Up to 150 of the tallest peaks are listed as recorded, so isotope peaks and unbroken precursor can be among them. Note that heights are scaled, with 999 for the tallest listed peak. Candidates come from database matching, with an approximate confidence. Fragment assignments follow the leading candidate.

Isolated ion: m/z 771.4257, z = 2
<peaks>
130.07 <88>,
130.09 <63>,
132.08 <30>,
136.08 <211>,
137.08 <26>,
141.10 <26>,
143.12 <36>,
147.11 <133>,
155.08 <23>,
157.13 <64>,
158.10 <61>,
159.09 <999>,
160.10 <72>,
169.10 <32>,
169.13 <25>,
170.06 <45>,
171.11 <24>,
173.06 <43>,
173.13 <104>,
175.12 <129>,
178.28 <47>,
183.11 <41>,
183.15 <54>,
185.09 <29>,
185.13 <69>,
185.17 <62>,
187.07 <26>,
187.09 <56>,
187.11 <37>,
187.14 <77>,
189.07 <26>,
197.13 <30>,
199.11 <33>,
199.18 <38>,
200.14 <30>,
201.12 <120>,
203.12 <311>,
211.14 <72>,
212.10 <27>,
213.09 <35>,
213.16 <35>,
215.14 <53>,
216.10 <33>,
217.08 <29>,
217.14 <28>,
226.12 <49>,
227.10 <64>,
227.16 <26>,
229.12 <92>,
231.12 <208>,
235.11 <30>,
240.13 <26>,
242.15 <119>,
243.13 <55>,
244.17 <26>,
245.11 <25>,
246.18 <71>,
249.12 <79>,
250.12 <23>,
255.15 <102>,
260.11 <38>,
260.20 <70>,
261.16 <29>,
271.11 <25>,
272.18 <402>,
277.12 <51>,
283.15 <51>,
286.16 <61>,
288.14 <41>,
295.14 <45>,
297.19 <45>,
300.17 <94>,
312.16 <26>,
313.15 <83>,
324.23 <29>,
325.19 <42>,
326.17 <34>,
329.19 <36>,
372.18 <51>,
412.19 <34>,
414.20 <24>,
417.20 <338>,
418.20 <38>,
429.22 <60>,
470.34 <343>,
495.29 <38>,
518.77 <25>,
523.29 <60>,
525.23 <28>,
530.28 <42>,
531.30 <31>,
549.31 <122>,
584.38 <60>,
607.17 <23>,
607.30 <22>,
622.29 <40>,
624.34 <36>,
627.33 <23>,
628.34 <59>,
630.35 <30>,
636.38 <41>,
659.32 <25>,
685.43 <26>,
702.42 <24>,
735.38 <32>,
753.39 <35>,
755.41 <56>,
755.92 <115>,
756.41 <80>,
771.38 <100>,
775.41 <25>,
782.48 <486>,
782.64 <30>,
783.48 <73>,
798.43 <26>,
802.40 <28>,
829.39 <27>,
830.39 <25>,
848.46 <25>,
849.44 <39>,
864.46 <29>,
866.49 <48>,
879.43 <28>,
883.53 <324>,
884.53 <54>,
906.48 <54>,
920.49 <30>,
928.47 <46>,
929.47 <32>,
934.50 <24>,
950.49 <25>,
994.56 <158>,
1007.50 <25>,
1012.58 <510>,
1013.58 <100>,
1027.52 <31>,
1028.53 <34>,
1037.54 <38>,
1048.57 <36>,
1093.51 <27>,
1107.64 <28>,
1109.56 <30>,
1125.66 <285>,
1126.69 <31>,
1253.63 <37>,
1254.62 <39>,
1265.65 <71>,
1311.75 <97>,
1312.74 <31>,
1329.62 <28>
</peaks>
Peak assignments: [(159.09, "immonium W"), (1012.58, "y9"), (782.48, "y7"), (272.18, "int. WI-28"), (470.34, "y4"), (417.20, "b3"), (883.53, "y8"), (203.12, "a2"), (1125.66, "y10"), (231.12, "b2"), (994.56, "y9-18"), (147.11, "y1"), (1013.58, "y9 M+1"), (1311.75, "y11"), (300.17, "int. WI"), (313.15, "int. PTN"), (783.48, "y7 M+1"), (160.10, "immonium W M+1"), (211.14, "int. PL"), (1265.65, "b11-17"), (260.20, "y2"), (130.09, "y1-17"), (286.16, "int. VW"), (584.38, "y5"), (429.22, "int. WIE"), (523.29, "int. PTNPL"), (243.13, "int. IE"), (183.15, "int. PL-28"), (884.53, "y8 M+1"), (215.14, "int. IE-28"), (295.14, "int. PTN-18"), (325.19, "int. NPL"), (530.28, "b4"), (636.38, "int. PTNPLL"), (418.20, "b3 M+1"), (199.11, "int. TP"), (1312.74, "y11 M+1"), (324.23, "int. PLL"), (1107.64, "y10-18"), (212.10, "int. NP"), (685.43, "y6"), (659.32, "b5"), (171.11, "int. TP-28")]
Peptide: MVWIETPTNPLLK
Probability correct: 99%
PTMs: none | Theoretical neutral mass: 1540.8323 Da | Share of listed intensity explained: 56% | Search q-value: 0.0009 | Neutral mass: 1540.837 Da

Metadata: Experimental condition: organism: Pseudodiploria clivosa; material: coral nubbin (tissue with skeleton). Enzyme: trypsin. Acquired on Orbitrap Fusion Lumos.